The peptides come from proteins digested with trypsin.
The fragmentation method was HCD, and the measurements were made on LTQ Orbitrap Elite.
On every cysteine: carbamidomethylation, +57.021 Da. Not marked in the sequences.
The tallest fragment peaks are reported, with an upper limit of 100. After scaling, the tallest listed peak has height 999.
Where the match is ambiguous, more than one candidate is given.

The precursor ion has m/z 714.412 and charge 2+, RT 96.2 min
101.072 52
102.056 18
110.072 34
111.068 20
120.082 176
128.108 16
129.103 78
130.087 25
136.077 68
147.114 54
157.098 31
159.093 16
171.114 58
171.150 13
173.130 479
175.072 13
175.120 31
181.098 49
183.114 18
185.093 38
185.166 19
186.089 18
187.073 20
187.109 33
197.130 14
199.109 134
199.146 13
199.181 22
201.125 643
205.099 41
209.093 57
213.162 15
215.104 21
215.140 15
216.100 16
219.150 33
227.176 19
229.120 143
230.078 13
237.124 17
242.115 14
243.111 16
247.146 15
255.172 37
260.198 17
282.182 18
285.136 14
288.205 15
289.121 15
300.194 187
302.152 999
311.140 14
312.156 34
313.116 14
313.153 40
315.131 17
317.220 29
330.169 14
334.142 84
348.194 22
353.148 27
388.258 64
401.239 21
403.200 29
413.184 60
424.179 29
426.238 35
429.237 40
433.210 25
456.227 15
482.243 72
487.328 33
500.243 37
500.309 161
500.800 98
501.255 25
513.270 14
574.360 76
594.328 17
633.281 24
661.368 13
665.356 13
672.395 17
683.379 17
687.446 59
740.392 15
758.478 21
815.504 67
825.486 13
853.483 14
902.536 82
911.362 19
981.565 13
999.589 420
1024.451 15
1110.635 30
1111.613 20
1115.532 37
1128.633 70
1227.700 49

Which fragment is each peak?
201.125 b2; 173.130 a2; 999.589 y11; 300.194 b3; 229.120 internal VE; 902.536 y10; 129.103 y1-H2O; 574.360 y6; 1128.633 y12; 815.504 y9; 388.258 y4; 687.446 y7; 171.114 internal VA; 147.114 y1; 1227.700 y13; 313.153 internal PSGA; 429.237 b4; 185.093 internal PS; 426.238 internal PSGAL; 187.109 internal SV; 487.328 y5; 157.098 internal PS-CO; 317.220 y3; 130.087 y1-NH3; 401.239 a4; 758.478 y8; 1111.613 b12; 185.166 internal IV-CO; 282.182 b3-H2O; 102.056 E immonium; 183.114 b2-H2O; 260.198 y2; 216.100 internal SGA; 213.162 internal IV; 513.270 internal PSGALS; 242.115 internal PSG

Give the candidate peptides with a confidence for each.
- SIVEPSGALSVAGLK (99%)

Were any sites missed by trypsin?
No, none.

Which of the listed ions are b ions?
b2, b3, b4 and b12.